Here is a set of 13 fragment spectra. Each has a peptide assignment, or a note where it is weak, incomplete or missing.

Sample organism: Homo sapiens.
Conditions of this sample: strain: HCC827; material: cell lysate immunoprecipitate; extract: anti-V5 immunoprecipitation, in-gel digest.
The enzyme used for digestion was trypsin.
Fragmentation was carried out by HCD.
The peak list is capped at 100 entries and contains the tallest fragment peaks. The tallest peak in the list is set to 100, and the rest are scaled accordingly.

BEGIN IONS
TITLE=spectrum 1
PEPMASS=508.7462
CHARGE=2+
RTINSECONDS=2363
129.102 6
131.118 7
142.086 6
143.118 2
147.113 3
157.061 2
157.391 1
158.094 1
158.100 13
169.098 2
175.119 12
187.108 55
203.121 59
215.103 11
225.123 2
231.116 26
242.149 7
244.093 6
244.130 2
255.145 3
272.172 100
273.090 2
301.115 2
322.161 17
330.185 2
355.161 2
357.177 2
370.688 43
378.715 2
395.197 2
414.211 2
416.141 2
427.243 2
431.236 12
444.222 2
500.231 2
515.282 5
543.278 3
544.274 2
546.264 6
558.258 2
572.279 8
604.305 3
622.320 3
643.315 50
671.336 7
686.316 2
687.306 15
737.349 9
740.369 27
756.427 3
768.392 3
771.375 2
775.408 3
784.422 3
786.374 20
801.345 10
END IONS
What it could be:
1) MVVDQGDPR, 99%
Modified residues: none; Calculated monoisotopic mass: 1015.4757 Da; Intensity explained: 54%; Bond coverage: 6 of 8; Residues whose order the peaks leave open: M1-V2, G6-D7
Identified fragments: y1-NH3 at 158.094, y1 at 175.119, int(VD-CO) at 187.108, a2 at 203.121, int(VD) at 215.103, b2 at 231.116, int(DQ) at 244.093, y2-NH3 at 255.145, y2 at 272.172, int(DQG) at 301.115, b3 at 330.185, int(DQGD) at 416.141, y4 at 444.222, precursor-NH3^2 at 500.231, y5 at 572.279, y6 at 687.306, y7 at 786.374

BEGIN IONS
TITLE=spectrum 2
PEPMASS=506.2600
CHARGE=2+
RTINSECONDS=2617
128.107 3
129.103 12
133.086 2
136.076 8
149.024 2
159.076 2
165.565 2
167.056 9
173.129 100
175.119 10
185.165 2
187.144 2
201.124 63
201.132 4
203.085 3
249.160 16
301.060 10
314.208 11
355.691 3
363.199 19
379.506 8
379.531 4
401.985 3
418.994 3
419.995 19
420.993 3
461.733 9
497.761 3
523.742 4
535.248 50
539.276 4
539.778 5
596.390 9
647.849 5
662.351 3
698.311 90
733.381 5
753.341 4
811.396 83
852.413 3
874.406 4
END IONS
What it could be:
1) LSLEGSSYR, 65%
2) another sequence or form, 35%
Identified fragments: imm(Y) at 136.076, a2 at 173.129, y1 at 175.119, b2 at 201.124, b3 at 314.208, y6 at 698.311, y7 at 811.396

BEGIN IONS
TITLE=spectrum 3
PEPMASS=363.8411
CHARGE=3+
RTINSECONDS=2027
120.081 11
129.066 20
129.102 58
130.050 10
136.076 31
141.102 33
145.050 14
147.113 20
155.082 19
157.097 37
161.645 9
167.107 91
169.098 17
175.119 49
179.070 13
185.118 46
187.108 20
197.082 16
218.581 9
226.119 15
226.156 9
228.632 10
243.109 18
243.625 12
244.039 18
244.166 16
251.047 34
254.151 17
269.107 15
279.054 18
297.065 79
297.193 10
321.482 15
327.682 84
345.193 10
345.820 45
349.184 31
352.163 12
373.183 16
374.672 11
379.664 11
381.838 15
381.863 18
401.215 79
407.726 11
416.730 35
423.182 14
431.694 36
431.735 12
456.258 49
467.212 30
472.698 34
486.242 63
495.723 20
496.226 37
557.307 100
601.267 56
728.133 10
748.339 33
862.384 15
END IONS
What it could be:
1) VGANFDHSSR, 99%
Modified residues: none; Calculated monoisotopic mass: 1088.4999 Da; Intensity explained: 29%; Bond coverage: 8 of 9; Residues whose order the peaks leave open: none
Identified fragments: imm(F) at 120.081, a2 at 129.102, b2 at 157.097, y1 at 175.119, int(GAN) at 243.109, y4^2 at 243.625, y3 at 349.184, y6^2 at 374.672, y7-NH3^2 at 423.182, y7^2 at 431.694, y8^2 at 467.212, y4 at 486.242, y9^2 at 495.723, y5 at 601.267, y6 at 748.339, y7 at 862.384

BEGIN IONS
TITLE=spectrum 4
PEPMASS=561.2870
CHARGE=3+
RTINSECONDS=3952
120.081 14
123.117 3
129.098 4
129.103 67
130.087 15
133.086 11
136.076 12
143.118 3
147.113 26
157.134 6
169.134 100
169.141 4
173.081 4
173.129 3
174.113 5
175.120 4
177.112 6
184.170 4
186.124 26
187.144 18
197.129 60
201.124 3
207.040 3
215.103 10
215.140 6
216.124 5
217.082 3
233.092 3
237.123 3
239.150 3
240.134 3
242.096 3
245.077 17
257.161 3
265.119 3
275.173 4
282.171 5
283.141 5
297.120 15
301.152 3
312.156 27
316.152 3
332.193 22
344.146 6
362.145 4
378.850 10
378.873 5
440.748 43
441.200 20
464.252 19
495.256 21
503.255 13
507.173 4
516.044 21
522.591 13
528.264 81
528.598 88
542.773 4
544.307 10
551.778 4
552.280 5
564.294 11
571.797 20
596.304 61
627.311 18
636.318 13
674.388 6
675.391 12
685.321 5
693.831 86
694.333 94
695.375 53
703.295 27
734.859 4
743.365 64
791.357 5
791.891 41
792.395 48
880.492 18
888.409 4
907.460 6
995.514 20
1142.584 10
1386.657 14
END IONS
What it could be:
1) VPVDEFDGKVTYGQK, 99%
Modified residues: none; Calculated monoisotopic mass: 1680.8359 Da; Intensity explained: 82%; Bond coverage: 13 of 14; Residues whose order the peaks leave open: G8-K9
Identified fragments: imm(F) at 120.081, y1-H2O at 129.103, y1-NH3 at 130.087, imm(Y) at 136.076, y1 at 147.113, a2 at 169.134, int(VT-CO) at 173.129, int(GK) at 186.124, b2 at 197.129, int(VT) at 201.124, int(VD) at 215.103, int(DE-CO) at 217.082, int(TY-CO) at 237.123, int(DE) at 245.077, y2-H2O at 257.161, int(TY) at 265.119, y2 at 275.173, int(DGK) at 301.152, int(PVD) at 312.156, y3 at 332.193, int(VDE) at 344.146, y8^2 at 440.748, int(PVDE) at 441.200, y4 at 495.256, int(DEFD) at 507.173, y14^3 at 528.264, y14^3 M+1 at 528.598, y10^2 at 571.797, y5 at 596.304, y11-H2O^2 at 627.311, y11^2 at 636.318, y12-NH3^2 at 685.321, y12^2 at 693.831, y12^2 M+1 at 694.333, y6 at 695.375, int(PVDEFD) at 703.295, y13-NH3^2 at 734.859, y13^2 at 743.365, y14^2 at 791.891, y14^2 M+1 at 792.395, y8 at 880.492, y9 at 995.514, y10 at 1142.584, y12 at 1386.657

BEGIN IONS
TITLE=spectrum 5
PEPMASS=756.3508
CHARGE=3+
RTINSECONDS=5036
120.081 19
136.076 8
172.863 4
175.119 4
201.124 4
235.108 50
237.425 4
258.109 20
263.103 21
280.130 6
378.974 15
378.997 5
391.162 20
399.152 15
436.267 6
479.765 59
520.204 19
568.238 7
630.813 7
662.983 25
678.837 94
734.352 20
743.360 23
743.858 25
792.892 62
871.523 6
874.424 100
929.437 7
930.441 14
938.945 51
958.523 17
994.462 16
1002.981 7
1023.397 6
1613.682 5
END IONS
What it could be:
1) DFQEYVEPGEDFPASPQRR, 90%
Modified residues: none; Calculated monoisotopic mass: 2266.0291 Da; Intensity explained: 87%; Bond coverage: 8 of 18; Residues whose order the peaks leave open: D1-F2, P8-D11, F12-R18
Identified fragments: imm(F) at 120.081, imm(Y) at 136.076, y1 at 175.119, a2 at 235.108, int(QE) at 258.109, b2 at 263.103, b3 at 391.162, int(PGED) at 399.152, y8^2 at 479.765, b4 at 520.204, int(FQEY) at 568.238, y12^2 at 678.837, y13-H2O^2 at 734.352, y13^2 at 743.360, y13^2 M+1 at 743.858, y14^2 at 792.892, y15^2 at 874.424, y16-NH3^2 at 930.441, y16^2 at 938.945, y8 at 958.523, y17-NH3^2 at 994.462, y17^2 at 1002.981

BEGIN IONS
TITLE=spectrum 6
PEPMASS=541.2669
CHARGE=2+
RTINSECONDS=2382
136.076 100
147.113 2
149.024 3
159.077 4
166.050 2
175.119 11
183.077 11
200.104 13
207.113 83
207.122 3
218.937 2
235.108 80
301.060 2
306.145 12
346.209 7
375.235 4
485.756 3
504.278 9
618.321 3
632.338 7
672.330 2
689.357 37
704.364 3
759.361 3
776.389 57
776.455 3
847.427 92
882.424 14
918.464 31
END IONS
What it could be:
1) YAASGQESLR, 99%
Modified residues: none; Calculated monoisotopic mass: 1080.5200 Da; Intensity explained: 88%; Bond coverage: 8 of 9; Residues whose order the peaks leave open: S8-L9
Identified fragments: imm(Y) at 136.076, int(AS) at 159.077, y1 at 175.119, a2 at 207.113, b2 at 235.108, b3 at 306.145, y3 at 375.235, y4 at 504.278, y5 at 632.338, y6-NH3 at 672.330, y6 at 689.357, y7-NH3 at 759.361, y7 at 776.389, y8 at 847.427, y9 at 918.464

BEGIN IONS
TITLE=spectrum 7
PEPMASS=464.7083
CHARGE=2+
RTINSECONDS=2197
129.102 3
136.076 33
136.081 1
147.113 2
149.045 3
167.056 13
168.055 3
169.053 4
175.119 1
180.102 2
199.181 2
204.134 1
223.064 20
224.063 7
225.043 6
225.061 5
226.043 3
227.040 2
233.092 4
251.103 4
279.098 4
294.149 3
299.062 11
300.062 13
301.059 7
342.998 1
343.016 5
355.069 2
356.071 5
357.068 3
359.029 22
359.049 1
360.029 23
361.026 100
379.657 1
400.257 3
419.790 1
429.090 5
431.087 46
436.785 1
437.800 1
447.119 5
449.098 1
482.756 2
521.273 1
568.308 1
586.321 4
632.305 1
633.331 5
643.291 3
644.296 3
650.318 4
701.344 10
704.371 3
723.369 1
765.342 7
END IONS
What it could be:
1) YDENLM(ox)K, 90%
Modified residues: oxidation on M6; Calculated monoisotopic mass: 927.4008 Da; Intensity explained: 18%; Bond coverage: 5 of 6; Residues whose order the peaks leave open: N4-L5
Identified fragments: y1-H2O at 129.102, imm(Y) at 136.076, y1 at 147.113, a2 at 251.103, b2 at 279.098, y2 at 294.149, y4 at 521.273, y5-CH4SO at 586.321, y5-H2O at 632.305, y5 at 650.318, y6-CH4SO at 701.344, y6 at 765.342

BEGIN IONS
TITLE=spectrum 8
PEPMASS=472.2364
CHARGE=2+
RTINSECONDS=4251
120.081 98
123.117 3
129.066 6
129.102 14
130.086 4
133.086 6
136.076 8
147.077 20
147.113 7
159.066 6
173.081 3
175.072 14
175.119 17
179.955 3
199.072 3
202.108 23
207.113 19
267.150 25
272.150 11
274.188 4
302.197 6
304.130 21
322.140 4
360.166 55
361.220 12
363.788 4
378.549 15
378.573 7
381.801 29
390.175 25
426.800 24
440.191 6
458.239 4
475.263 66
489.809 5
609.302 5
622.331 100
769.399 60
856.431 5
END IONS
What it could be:
1) SSFFNSVR, 99%
Modified residues: none; Calculated monoisotopic mass: 942.4559 Da; Intensity explained: 57%; Bond coverage: 7 of 7; Residues whose order the peaks leave open: none
Identified fragments: imm(F) at 120.081, a2 at 147.077, b2 at 175.072, y1 at 175.119, y2 at 274.188, b3-H2O at 304.130, b3 at 322.140, y3 at 361.220, y4-NH3 at 458.239, y4 at 475.263, y5 at 622.331, y6 at 769.399, y7 at 856.431

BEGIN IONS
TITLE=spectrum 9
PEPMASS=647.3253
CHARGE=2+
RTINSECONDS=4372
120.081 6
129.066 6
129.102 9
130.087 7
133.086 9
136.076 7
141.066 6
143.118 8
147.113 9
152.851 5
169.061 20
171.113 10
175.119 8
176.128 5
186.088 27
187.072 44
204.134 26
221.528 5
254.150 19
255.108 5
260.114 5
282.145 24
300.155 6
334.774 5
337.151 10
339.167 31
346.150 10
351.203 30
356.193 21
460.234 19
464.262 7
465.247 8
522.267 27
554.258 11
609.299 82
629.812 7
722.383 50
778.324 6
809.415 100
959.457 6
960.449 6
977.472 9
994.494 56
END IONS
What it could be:
1) EGLGQSLSGNFGK, 99%
Modified residues: none; Calculated monoisotopic mass: 1292.6361 Da; Intensity explained: 82%; Bond coverage: 10 of 12; Residues whose order the peaks leave open: E1-G2, G4-Q5
Identified fragments: imm(F) at 120.081, y1-H2O at 129.102, y1-NH3 at 130.087, int(GL-CO) at 143.118, y1 at 147.113, b2-H2O at 169.061, int(GL) at 171.113, int(GQ) at 186.088, b2 at 187.072, y2 at 204.134, b3-H2O at 282.145, b3 at 300.155, b4-H2O at 339.167, y3 at 351.203, int(GLGQ) at 356.193, y9-H2O^2 at 460.234, y4 at 465.247, y5 at 522.267, b6-H2O at 554.258, y6 at 609.299, y7 at 722.383, y8 at 809.415, y10-NH3 at 977.472, y10 at 994.494

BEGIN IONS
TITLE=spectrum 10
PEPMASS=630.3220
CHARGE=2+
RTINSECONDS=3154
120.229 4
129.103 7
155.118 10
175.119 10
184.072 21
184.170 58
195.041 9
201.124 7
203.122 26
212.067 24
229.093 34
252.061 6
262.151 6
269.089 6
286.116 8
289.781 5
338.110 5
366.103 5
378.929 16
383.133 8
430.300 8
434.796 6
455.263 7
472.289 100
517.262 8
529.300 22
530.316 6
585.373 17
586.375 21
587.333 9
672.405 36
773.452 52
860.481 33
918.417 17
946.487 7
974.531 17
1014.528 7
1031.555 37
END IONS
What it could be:
1) NNGNSTSLPLSR, 99%
Modified residues: none; Calculated monoisotopic mass: 1258.6266 Da; Intensity explained: 60%; Bond coverage: 9 of 11; Residues whose order the peaks leave open: P9-L10
Identified fragments: y1 at 175.119, int(SL) at 201.124, b2-NH3 at 212.067, b2 at 229.093, y2 at 262.151, b3-NH3 at 269.089, b3 at 286.116, b4-NH3 at 383.133, y4-NH3 at 455.263, y4 at 472.289, y5 at 585.373, y6 at 672.405, y7 at 773.452, y8 at 860.481, y9 at 974.531, y10-NH3 at 1014.528, y10 at 1031.555

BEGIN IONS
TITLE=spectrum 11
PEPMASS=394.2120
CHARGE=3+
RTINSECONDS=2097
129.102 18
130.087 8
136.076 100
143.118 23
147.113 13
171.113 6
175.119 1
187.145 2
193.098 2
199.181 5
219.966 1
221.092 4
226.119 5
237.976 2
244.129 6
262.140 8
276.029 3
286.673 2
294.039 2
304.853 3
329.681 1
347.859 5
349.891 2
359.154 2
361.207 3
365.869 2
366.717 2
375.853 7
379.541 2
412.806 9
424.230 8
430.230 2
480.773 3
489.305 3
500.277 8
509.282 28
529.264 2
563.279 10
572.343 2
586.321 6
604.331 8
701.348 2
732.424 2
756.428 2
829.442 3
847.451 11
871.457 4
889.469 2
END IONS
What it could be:
1) YGIDKDKVDK, 99%
Modified residues: none; Calculated monoisotopic mass: 1179.6136 Da; Intensity explained: 78%; Bond coverage: 9 of 9; Residues whose order the peaks leave open: none
Identified fragments: y1-H2O at 129.102, y1-NH3 at 130.087, imm(Y) at 136.076, int(GI-CO) at 143.118, y1 at 147.113, int(GI) at 171.113, a2 at 193.098, b2 at 221.092, y2-H2O at 244.129, y2 at 262.140, int(DKD) at 359.154, y3 at 361.207, y6^2 at 366.717, y7^2 at 424.230, y8^2 at 480.773, y4 at 489.305, y9-H2O^2 at 500.277, y9^2 at 509.282, y5-H2O at 586.321, y5 at 604.331, y6 at 732.424, y7-H2O at 829.442, y7 at 847.451

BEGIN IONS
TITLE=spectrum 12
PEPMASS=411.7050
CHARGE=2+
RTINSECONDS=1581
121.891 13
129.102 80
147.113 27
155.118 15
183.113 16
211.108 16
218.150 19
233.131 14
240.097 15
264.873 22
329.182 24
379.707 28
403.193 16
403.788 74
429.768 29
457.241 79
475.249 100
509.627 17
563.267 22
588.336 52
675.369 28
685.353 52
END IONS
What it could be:
1) M(ox)SLEQAK, 99%
Modified residues: oxidation on M1; Calculated monoisotopic mass: 821.3953 Da; Intensity explained: 60%; Bond coverage: 5 of 6; Residues whose order the peaks leave open: E4-Q5
Identified fragments: y1-H2O at 129.102, y1 at 147.113, y2 at 218.150, y3-NH3 at 329.182, precursor-CH4SO^2 at 379.707, precursor-NH3^2 at 403.193, y4-H2O at 457.241, y4 at 475.249, y5 at 588.336, y6 at 675.369

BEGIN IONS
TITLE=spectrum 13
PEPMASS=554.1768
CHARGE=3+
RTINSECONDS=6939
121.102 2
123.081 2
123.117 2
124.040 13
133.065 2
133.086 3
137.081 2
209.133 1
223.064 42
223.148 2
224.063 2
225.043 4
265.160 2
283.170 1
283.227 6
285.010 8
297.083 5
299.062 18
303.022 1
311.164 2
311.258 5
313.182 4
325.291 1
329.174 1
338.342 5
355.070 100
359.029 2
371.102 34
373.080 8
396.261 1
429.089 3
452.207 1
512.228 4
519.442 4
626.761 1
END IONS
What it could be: not identified